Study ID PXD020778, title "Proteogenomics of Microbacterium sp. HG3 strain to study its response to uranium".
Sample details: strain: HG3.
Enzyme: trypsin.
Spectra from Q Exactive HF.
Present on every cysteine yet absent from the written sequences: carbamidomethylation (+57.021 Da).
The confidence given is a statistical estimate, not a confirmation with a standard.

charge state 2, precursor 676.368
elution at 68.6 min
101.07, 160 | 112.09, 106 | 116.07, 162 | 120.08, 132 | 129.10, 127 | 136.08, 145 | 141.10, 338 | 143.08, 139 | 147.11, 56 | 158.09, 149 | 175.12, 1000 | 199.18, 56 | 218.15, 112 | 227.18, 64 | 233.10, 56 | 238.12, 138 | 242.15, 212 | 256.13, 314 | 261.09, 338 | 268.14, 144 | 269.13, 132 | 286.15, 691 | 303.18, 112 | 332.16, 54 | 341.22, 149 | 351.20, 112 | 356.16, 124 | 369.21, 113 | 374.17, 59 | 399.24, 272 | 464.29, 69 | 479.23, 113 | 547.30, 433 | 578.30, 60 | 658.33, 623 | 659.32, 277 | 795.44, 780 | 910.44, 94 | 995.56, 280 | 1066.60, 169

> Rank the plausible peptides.
STPASLPYAFVAK
Confidence: confident

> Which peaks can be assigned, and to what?
  120.08 immonium F
  129.10 y1-H2O
  136.08 immonium Y
  147.11 y1
  218.15 y2
  238.12 internal-PAS-H2O
  256.13 internal-PAS
  332.16 internal-PYA
  369.21 internal-PASL
  464.29 y4
  479.23 internal-PYAF
  578.30 internal-PYAFV
  795.44 y7
  995.56 y9
  1066.60 y10

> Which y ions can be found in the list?
y1, y2, y4, y7, y9 and y10.

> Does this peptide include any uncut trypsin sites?
None present.

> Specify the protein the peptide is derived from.
Antibiotic biosynthesis monooxygenase (MLI01_32030, A0A4Y4B999, Microbacterium maritypicum), residues 2 to 14.